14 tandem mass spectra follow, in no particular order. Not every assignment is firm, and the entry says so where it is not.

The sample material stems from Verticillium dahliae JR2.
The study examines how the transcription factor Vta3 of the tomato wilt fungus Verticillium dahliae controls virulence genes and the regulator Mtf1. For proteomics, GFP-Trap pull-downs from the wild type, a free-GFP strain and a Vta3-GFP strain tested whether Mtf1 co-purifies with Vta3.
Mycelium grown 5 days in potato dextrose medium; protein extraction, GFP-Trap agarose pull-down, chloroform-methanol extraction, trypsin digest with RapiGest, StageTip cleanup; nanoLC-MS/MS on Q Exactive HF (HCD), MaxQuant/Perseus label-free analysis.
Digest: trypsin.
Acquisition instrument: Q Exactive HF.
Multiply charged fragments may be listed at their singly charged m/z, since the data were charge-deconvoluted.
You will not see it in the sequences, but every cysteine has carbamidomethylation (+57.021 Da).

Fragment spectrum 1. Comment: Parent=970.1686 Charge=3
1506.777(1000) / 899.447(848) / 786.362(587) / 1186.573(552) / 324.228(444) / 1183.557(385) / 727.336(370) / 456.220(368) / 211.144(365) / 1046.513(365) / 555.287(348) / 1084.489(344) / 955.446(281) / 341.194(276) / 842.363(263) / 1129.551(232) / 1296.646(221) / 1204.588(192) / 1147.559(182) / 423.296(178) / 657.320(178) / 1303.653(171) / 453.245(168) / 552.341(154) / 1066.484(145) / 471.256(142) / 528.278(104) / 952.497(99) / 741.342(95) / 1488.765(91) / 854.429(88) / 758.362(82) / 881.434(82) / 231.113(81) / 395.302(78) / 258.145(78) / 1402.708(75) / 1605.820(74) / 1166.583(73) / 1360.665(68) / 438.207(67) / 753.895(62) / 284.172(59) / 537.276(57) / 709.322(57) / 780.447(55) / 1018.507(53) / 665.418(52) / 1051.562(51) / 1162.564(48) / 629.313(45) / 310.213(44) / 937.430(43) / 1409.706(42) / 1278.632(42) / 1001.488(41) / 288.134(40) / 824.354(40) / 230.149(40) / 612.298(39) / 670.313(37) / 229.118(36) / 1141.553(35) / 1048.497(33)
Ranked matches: unidentified

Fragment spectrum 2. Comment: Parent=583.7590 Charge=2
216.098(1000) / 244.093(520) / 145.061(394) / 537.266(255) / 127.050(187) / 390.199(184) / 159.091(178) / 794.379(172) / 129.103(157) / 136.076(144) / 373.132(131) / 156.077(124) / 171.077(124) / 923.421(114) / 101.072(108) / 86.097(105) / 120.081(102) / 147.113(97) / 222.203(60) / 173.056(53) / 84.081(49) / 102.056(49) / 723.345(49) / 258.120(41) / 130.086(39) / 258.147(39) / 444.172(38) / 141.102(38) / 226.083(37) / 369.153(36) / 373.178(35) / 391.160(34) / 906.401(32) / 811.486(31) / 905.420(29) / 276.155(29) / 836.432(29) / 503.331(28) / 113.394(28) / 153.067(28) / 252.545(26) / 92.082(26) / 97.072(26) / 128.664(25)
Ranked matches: no peptide assigned

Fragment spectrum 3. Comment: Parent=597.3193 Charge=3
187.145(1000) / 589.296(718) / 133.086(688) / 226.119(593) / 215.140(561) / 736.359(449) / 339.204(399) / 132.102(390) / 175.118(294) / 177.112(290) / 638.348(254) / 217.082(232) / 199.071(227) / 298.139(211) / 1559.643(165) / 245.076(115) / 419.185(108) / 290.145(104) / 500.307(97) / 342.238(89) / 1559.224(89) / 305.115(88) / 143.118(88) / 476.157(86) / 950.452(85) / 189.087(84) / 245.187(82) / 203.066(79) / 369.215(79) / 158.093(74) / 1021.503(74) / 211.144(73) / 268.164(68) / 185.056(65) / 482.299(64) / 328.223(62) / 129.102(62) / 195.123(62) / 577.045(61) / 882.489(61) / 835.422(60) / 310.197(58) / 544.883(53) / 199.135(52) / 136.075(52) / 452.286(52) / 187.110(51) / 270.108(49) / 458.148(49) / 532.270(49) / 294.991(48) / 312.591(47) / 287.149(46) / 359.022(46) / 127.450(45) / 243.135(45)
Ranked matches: {"TILTAIEASVASGSDELL": "highly likely"}
Labelled peaks: a2 at 187.145; b2 at 215.140; y1 at 132.102; b5 at 500.307; y2 at 245.187; b5-18 at 482.299; b3 at 328.223; b9-18 at 882.489

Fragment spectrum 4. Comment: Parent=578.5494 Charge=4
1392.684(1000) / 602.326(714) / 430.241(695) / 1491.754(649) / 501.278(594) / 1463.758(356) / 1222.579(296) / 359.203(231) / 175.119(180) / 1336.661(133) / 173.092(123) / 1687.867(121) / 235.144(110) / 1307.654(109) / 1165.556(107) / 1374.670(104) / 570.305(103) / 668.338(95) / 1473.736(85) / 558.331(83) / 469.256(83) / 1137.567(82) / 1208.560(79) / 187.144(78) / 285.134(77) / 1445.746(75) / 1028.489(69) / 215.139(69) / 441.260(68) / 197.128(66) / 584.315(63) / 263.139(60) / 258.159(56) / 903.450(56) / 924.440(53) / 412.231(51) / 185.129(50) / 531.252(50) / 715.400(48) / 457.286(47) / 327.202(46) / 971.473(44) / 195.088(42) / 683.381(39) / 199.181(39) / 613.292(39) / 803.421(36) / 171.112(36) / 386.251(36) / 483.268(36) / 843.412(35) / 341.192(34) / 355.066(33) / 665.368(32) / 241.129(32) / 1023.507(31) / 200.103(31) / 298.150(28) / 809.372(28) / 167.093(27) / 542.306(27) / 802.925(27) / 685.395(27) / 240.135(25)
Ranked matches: unassigned

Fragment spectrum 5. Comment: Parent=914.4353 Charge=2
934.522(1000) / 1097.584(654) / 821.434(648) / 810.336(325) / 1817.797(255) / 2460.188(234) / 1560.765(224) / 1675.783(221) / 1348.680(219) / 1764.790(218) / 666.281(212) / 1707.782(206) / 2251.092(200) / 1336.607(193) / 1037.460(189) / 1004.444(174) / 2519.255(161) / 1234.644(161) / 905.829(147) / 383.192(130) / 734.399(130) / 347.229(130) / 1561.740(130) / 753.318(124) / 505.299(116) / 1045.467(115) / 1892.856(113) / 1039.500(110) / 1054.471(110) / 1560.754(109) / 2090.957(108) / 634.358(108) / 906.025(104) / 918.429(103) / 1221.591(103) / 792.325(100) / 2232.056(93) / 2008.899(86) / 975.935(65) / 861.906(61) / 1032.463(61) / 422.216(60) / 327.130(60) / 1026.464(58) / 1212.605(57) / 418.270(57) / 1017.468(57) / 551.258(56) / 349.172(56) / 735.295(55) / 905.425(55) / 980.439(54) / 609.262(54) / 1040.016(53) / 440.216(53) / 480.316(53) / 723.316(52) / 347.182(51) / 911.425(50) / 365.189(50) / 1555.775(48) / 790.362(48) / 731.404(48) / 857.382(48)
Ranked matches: unidentified

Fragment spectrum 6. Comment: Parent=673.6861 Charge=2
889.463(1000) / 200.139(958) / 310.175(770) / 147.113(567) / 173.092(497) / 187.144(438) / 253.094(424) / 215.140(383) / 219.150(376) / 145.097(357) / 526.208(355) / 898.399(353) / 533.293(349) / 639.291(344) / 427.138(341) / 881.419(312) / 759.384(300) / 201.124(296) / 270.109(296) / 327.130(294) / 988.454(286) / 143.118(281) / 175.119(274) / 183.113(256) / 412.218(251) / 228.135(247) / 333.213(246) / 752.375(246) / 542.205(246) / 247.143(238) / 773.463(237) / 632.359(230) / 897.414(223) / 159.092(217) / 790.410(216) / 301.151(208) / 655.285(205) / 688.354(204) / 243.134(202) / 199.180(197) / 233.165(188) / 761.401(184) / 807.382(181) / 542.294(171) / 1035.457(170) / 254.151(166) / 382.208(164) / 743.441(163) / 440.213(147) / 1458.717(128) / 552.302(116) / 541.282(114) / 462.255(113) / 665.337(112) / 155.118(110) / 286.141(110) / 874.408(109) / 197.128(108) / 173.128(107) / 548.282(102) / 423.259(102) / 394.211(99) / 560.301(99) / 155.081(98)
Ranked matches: no reliable match

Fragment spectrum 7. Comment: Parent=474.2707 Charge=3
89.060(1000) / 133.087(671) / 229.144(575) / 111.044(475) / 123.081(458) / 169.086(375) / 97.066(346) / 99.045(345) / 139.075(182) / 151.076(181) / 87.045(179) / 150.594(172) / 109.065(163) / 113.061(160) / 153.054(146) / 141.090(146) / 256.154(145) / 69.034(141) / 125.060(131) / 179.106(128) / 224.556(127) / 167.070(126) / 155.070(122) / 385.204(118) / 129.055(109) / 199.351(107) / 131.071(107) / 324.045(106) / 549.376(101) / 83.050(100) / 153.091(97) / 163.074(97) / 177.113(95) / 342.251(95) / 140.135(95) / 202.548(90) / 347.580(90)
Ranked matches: unassigned

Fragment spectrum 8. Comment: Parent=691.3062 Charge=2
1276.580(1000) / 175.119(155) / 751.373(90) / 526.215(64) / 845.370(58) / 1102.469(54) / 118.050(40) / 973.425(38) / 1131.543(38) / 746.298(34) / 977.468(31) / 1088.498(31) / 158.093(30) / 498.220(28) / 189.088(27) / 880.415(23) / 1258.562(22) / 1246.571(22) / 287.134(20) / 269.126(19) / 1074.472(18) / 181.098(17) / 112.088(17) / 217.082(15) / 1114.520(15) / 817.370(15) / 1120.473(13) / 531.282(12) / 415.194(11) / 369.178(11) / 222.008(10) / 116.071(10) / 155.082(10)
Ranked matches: no reliable match

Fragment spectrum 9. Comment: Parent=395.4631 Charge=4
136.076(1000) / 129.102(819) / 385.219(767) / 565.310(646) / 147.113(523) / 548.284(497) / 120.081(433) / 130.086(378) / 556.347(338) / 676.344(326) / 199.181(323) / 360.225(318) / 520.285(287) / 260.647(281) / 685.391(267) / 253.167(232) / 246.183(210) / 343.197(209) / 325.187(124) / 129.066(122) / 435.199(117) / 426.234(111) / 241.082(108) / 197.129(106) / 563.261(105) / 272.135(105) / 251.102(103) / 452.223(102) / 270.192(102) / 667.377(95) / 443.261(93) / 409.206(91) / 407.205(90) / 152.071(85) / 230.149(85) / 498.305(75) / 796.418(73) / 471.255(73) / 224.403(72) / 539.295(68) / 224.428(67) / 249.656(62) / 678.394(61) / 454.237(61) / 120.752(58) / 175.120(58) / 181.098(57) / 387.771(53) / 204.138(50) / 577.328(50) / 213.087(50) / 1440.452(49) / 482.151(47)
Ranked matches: not identified

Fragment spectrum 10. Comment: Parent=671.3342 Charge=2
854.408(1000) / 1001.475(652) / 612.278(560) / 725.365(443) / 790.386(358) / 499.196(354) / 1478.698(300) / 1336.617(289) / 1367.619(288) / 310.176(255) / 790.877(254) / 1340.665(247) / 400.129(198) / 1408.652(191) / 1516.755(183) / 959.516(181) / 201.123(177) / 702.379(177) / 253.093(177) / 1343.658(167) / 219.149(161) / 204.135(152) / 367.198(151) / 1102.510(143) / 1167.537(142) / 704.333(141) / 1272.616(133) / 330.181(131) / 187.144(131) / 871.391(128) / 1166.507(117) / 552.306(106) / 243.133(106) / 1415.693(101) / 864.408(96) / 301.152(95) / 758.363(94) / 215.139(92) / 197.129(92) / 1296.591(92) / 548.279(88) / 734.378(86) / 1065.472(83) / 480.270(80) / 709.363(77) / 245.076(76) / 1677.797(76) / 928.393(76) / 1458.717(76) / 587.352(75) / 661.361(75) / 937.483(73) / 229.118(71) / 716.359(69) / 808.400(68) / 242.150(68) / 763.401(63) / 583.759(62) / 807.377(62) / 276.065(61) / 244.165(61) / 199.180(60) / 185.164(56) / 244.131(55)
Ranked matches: no peptide assigned

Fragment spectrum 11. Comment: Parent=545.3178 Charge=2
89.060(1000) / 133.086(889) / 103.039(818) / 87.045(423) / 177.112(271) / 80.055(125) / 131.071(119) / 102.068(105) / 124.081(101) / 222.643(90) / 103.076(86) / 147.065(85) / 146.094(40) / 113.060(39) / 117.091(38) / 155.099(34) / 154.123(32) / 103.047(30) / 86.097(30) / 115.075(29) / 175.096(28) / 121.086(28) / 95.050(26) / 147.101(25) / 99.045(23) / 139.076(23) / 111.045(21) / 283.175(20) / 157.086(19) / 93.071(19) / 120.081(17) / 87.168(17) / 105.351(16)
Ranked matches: no confident match

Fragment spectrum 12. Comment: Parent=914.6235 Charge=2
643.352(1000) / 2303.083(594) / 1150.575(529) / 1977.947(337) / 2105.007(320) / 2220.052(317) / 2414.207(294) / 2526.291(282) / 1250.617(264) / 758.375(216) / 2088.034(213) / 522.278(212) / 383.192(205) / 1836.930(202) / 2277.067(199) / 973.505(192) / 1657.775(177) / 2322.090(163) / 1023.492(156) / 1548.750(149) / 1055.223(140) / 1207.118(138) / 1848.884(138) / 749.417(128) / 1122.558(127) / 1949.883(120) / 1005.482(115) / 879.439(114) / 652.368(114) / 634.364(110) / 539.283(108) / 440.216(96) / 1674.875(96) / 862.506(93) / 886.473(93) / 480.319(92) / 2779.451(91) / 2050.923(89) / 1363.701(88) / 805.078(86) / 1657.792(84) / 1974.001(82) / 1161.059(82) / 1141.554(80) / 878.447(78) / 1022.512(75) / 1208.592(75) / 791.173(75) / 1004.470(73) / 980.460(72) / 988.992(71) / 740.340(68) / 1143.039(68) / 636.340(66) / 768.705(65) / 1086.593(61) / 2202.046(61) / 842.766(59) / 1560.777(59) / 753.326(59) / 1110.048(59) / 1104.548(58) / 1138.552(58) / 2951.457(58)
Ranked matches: none found

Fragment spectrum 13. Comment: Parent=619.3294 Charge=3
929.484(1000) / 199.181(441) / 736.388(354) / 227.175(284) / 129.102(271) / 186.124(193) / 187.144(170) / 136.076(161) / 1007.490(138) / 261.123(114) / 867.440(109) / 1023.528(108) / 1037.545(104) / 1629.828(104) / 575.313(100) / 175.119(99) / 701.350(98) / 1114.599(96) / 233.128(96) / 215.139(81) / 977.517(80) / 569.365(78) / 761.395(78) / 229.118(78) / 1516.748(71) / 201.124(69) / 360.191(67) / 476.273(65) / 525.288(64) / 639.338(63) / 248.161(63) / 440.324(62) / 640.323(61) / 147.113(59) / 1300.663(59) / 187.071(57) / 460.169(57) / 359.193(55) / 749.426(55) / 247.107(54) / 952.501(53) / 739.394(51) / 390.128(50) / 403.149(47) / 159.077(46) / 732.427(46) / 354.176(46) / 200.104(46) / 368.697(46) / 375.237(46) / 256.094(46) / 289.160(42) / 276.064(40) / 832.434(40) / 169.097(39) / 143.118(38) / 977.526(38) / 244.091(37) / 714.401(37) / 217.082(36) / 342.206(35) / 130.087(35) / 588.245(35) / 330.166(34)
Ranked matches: no confident match

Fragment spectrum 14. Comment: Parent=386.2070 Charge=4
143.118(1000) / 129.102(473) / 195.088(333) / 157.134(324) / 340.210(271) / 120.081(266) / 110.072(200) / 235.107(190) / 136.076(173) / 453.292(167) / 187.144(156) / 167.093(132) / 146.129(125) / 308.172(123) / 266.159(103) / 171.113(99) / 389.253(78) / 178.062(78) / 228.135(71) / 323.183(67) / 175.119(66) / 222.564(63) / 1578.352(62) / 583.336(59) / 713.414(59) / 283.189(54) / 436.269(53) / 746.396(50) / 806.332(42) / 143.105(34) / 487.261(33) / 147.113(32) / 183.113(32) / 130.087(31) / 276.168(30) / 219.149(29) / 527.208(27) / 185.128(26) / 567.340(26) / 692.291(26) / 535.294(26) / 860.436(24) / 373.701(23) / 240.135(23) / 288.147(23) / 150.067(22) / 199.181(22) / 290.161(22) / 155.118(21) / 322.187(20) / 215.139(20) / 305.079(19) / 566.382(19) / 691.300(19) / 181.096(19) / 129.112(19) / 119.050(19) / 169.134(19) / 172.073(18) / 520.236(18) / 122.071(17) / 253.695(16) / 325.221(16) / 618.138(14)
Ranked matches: unassigned